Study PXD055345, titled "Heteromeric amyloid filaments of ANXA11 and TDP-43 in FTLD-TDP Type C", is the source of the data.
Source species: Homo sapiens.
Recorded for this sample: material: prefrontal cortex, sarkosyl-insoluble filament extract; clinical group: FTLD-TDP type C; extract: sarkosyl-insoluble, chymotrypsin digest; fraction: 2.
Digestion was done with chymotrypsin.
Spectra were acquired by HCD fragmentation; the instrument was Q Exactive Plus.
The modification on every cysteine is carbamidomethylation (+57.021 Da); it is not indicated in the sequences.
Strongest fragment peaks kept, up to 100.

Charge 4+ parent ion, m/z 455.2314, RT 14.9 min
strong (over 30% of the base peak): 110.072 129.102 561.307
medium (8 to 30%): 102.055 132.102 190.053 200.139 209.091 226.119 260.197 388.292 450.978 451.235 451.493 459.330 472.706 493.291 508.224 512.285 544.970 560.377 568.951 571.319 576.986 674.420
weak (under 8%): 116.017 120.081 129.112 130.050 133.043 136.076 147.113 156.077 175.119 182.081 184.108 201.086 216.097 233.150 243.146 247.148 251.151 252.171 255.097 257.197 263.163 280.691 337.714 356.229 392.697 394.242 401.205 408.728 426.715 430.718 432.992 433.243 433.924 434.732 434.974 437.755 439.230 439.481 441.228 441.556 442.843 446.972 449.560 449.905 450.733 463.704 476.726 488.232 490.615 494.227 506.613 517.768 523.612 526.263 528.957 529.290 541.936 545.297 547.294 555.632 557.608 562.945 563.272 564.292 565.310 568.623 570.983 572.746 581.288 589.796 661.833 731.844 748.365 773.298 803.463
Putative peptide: NKIHM(ox)GSCAENTAKKL 0.99
Modifications: oxidation on M5
Precursor error: +2.3 ppm
Bond coverage: 14 of 15
Taxon: Homo sapiens
Observed mass: 1816.896 Da
Order not shown by the fragments: G6-S7
Annotation: imm. E (102.055) | imm. H (110.072) | y1 (132.102) | imm. C(cam) (133.043) | b2-NH3 (226.119) | b2 (243.146) | b4++ (247.148) | y2 (260.197) | y5++ (280.691) | y6++ (337.714) | b3 (356.229) | y3 (388.292) | b7++ (392.697) | y8++ (437.755) | precursor-CH4SO++++ (439.230) | precursor-CH4SO++++ isotope (439.481) | precursor-H2O++++ (450.733) | precursor-NH3++++ (450.978) | y4 (459.330) | b8-H2O++ (463.704) | b8++ (472.706) | y13+++ (488.232) | b4 (493.291) | b9++ (508.224) | y9++ (517.768) | y5 (560.377) | b15+++ (562.945) | y15+++ (568.623) | b10++ (572.746) | y11-NH3++ (581.288) | y11++ (589.796) | y6 (674.420) | y13++ (731.844) | y7 (803.463)